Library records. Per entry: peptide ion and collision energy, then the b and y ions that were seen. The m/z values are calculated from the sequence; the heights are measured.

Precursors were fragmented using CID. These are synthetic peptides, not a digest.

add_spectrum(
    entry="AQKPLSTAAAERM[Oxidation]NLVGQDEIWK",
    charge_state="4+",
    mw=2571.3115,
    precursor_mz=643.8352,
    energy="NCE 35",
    peakList=[(200.103, 1, "b2"), (213.129, 1, "b4^2+"), (288.163, 1, "y4^2+"), (313.187, 1, "b6^2+"), (328.198, 3, "b3"), (333.192, 2, "y2"), (399.229, 5, "b8^2+"), (409.706, 1, "y6^2+"), (425.251, 2, "b4"), (434.748, 3, "b9^2+"), (438.217, 11, "y7^2+"), (446.276, 2, "y3"), (470.267, 6, "b10^2+"), (487.751, 13, "y8^2+"), (495.921, 21, "b14^3+"), (502.257, 3, "y12^3+"), (533.615, 80, "b15^3+"), (534.788, 18, "b11^2+"), (538.335, 1, "b5"), (544.293, 3, "y9^2+"), (545.272, 4, "y13^3+"), (575.319, 4, "y4"), (585.645, 7, "b17^3+"), (592.630, 4, "y15^3+"), (601.314, 6, "y10^2+"), (612.838, 8, "b12^2+"), (616.309, 87, "y16^3+"), (625.367, 100, "b6"), (628.332, 10, "b18^3+"), (649.991, 1, "y17^3+"), (666.674, 3, "b19^3+"), (674.832, 2, "y11^2+"), (679.002, 1, "y18^3+"), (686.356, 5, "b13^2+"), (690.346, 9, "y5"), (709.688, 4, "b20^3+"), (716.697, 4, "y19^3+"), (726.414, 12, "b7"), (743.378, 43, "b14^2+"), (747.383, 6, "b21^3+"), (752.882, 4, "y12^2+"), (797.452, 5, "b8"), (799.920, 62, "b15^2+"), (817.404, 7, "y13^2+"), (818.404, 10, "y6"), (849.454, 22, "b16^2+"), (852.922, 11, "y14^2+"), (868.489, 1, "b9"), (875.426, 62, "y7"), (888.441, 9, "y15^2+"), (923.959, 3, "y16^2+"), (939.526, 2, "b10"), (941.994, 1, "b18^2+"), (974.483, 20, "y17^2+"), (974.494, 20, "y8"), (999.507, 1, "b19^2+"), (1064.029, 1, "b20^2+"), (1074.541, 1, "y19^2+"), (1087.578, 1, "y9"), (1120.571, 2, "b21^2+"), (1201.621, 1, "y10"), (1224.670, 1, "b12")]
)

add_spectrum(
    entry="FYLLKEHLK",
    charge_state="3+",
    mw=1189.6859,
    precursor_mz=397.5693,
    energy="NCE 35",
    peakList=[(147.113, 1, "y1"), (199.132, 3, "y3^2+"), (260.197, 1, "y2"), (263.653, 1, "y4^2+"), (311.139, 11, "b2"), (327.700, 3, "y5^2+"), (333.205, 1, "b5^2+"), (384.242, 11, "y6^2+"), (397.256, 1, "y3"), (397.726, 1, "b6^2+"), (424.223, 2, "b3"), (440.784, 100, "y7^2+"), (466.255, 2, "b7^2+"), (522.316, 27, "y8^2+"), (522.797, 24, "b8^2+"), (526.298, 3, "y4"), (537.307, 1, "b4"), (654.393, 5, "y5"), (665.402, 1, "b5"), (767.477, 1, "y6"), (794.445, 1, "b6"), (880.561, 1, "y7"), (931.504, 1, "b7")]
)

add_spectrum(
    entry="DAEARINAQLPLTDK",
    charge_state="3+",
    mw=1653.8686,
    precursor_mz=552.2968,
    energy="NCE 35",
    peakList=[(187.071, 9, "b2"), (262.140, 1, "y2"), (272.130, 1, "b5^2+"), (287.166, 14, "y5^2+"), (316.114, 6, "b3"), (328.672, 1, "b6^2+"), (343.708, 2, "y6^2+"), (363.187, 2, "y3"), (385.693, 2, "b7^2+"), (387.151, 4, "b4"), (407.737, 4, "y7^2+"), (421.212, 12, "b8^2+"), (443.256, 4, "y8^2+"), (476.271, 4, "y4"), (485.241, 27, "b9^2+"), (500.277, 3, "y9^2+"), (541.783, 46, "b10^2+"), (543.252, 9, "b5"), (556.819, 1, "y10^2+"), (573.324, 62, "y5"), (590.309, 2, "b11^2+"), (634.870, 6, "y11^2+"), (646.852, 1, "b12^2+"), (656.336, 3, "b6"), (670.388, 52, "y12^2+"), (686.408, 20, "y6"), (697.375, 2, "b13^2+"), (734.910, 100, "y13^2+"), (754.889, 1, "b14^2+"), (770.379, 5, "b7"), (770.428, 5, "y14^2+"), (814.467, 9, "y7"), (841.416, 3, "b8"), (885.504, 2, "y8"), (969.475, 6, "b9"), (999.547, 1, "y9"), (1082.559, 4, "b10"), (1112.631, 1, "y10")]
)

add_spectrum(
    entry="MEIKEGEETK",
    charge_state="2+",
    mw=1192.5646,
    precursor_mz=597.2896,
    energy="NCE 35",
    peakList=[(248.160, 26, "y2"), (261.090, 38, "b2"), (316.160, 1, "b5^2+"), (374.174, 11, "b3"), (377.203, 7, "y3"), (409.192, 1, "b7^2+"), (410.706, 6, "y7^2+"), (467.248, 100, "y8^2+"), (502.269, 4, "b4"), (506.246, 3, "y4"), (524.237, 2, "b9^2+"), (531.769, 8, "y9^2+"), (563.267, 27, "y5"), (631.312, 12, "b5"), (688.333, 1, "b6"), (692.310, 55, "y6"), (817.376, 9, "b7"), (820.405, 47, "y7"), (933.489, 48, "y8"), (946.419, 36, "b8"), (1047.466, 9, "b9"), (1062.531, 7, "y9")]
)

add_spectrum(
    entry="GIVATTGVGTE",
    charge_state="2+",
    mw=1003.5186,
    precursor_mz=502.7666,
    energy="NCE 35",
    peakList=[(148.060, 9, "y1"), (171.113, 4, "b2"), (249.108, 3, "y2"), (270.181, 20, "b3"), (306.130, 19, "y3"), (341.218, 25, "b4"), (405.198, 3, "y4"), (442.266, 63, "b5"), (462.219, 23, "y5"), (543.314, 20, "b6"), (563.267, 100, "y6"), (600.335, 3, "b7"), (664.315, 55, "y7"), (699.404, 29, "b8"), (735.352, 32, "y8"), (756.425, 4, "b9"), (834.420, 4, "y9"), (857.473, 14, "b10")]
)

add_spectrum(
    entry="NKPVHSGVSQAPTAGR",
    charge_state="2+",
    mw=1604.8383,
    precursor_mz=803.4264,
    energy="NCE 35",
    peakList=[(232.140, 1, "y2"), (243.145, 1, "b2"), (303.178, 1, "y3"), (340.198, 1, "b3"), (394.206, 1, "y8^2+"), (404.225, 1, "y4"), (439.266, 3, "b4"), (472.251, 1, "y10^2+"), (501.278, 17, "y5"), (515.767, 1, "y11^2+"), (553.291, 1, "b11^2+"), (572.315, 10, "y6"), (576.325, 13, "b5"), (584.297, 26, "y12^2+"), (633.831, 1, "y13^2+"), (652.341, 1, "b13^2+"), (663.357, 6, "b6"), (682.357, 100, "y14^2+"), (687.860, 1, "b14^2+"), (700.374, 5, "y7"), (716.371, 1, "b15^2+"), (720.379, 1, "b7"), (746.405, 23, "y15^2+"), (787.406, 24, "y8"), (819.447, 6, "b8"), (886.474, 4, "y9"), (906.479, 1, "b9"), (943.496, 26, "y10"), (1030.528, 43, "y11"), (1034.538, 5, "b10"), (1105.575, 11, "b11"), (1167.587, 32, "y12"), (1202.628, 1, "b12"), (1266.655, 6, "y13"), (1303.675, 1, "b13"), (1363.708, 41, "y14"), (1374.712, 2, "b14"), (1431.734, 2, "b15"), (1491.803, 1, "y15")]
)

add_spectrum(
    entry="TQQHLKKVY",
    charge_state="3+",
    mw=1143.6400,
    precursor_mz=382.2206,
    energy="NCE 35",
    peakList=[(182.081, 12, "y1"), (205.126, 1, "y3^2+"), (230.114, 31, "b2"), (248.119, 2, "b4^2+"), (269.173, 1, "y4^2+"), (281.150, 4, "y2"), (304.661, 2, "b5^2+"), (325.715, 20, "y5^2+"), (358.172, 1, "b3"), (368.709, 1, "b6^2+"), (394.245, 13, "y6^2+"), (409.245, 5, "y3"), (432.756, 5, "b7^2+"), (458.274, 100, "y7^2+"), (482.290, 20, "b8^2+"), (495.231, 8, "b4"), (522.303, 32, "y8^2+"), (537.340, 7, "y4"), (608.315, 1, "b5"), (650.424, 3, "y5"), (736.410, 1, "b6"), (787.482, 1, "y6"), (864.505, 1, "b7")]
)

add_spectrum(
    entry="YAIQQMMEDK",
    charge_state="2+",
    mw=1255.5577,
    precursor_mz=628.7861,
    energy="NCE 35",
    peakList=[(235.108, 39, "b2"), (262.140, 17, "y2"), (327.135, 7, "y5^2+"), (348.192, 22, "b3"), (391.165, 28, "y6^2+"), (391.182, 28, "y3"), (455.194, 36, "y7^2+"), (476.250, 19, "b4"), (511.736, 53, "y8^2+"), (522.223, 36, "y4"), (547.254, 9, "y9^2+"), (604.309, 13, "b5"), (653.263, 38, "y5"), (735.349, 16, "b6"), (781.322, 68, "y6"), (866.390, 18, "b7"), (909.380, 100, "y7"), (995.432, 19, "b8"), (1022.465, 60, "y8"), (1093.502, 9, "y9"), (1110.459, 16, "b9")]
)

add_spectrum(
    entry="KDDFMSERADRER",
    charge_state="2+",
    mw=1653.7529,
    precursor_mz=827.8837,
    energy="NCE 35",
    peakList=[(304.162, 3, "y2"), (401.718, 1, "y6^2+"), (427.173, 1, "b7^2+"), (460.263, 9, "y3"), (466.239, 2, "y7^2+"), (509.755, 4, "y8^2+"), (637.265, 1, "b5"), (646.327, 2, "y5"), (648.809, 33, "y10^2+"), (676.307, 8, "b11^2+"), (706.323, 100, "y11^2+"), (740.828, 39, "b12^2+"), (802.428, 6, "y6"), (853.340, 5, "b7"), (1009.441, 4, "b8"), (1149.543, 2, "y9"), (1195.505, 23, "b10"), (1351.606, 7, "b11"), (1480.649, 18, "b12"), (1526.665, 1, "y12")]
)

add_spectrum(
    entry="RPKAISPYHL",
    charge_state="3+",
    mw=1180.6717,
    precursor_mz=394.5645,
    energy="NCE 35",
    peakList=[(127.584, 1, "b2^2+"), (132.102, 5, "y1"), (191.632, 1, "b3^2+"), (216.616, 1, "y3^2+"), (254.161, 27, "b2"), (327.208, 5, "b6^2+"), (365.200, 5, "y6^2+"), (382.256, 32, "b3"), (400.719, 2, "y7^2+"), (432.224, 8, "y3"), (453.293, 21, "b4"), (457.266, 38, "b8^2+"), (464.766, 12, "y8^2+"), (513.293, 3, "y9^2+"), (525.796, 100, "b9^2+"), (529.277, 54, "y4"), (566.377, 10, "b5"), (616.309, 57, "y5"), (653.409, 3, "b6"), (729.393, 5, "y6"), (750.462, 1, "b7"), (800.430, 3, "y7"), (913.525, 1, "b8"), (928.525, 1, "y8"), (1025.578, 1, "y9")]
)

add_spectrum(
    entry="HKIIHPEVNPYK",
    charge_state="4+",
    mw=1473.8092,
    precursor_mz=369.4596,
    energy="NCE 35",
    peakList=[(127.087, 1, "b3^3+"), (147.113, 2, "y1"), (164.781, 2, "b4^3+"), (204.118, 58, "y3^2+"), (246.668, 1, "b4^2+"), (261.140, 9, "y4^2+"), (266.161, 1, "b2"), (285.833, 2, "b7^3+"), (310.176, 11, "y2"), (315.198, 32, "b5^2+"), (318.855, 4, "b8^3+"), (356.870, 100, "b9^3+"), (363.724, 56, "b6^2+"), (375.195, 1, "y6^2+"), (379.245, 1, "b3"), (389.221, 2, "b10^3+"), (403.892, 1, "y10^3+"), (407.229, 81, "y3"), (423.721, 11, "y7^2+"), (428.245, 28, "b7^2+"), (443.575, 6, "b11^3+"), (446.591, 3, "y11^3+"), (477.780, 65, "b8^2+"), (492.251, 1, "y8^2+"), (492.329, 1, "b4"), (521.272, 4, "y4"), (534.801, 32, "b9^2+"), (583.327, 1, "b10^2+"), (620.340, 1, "y5"), (629.388, 1, "b5")]
)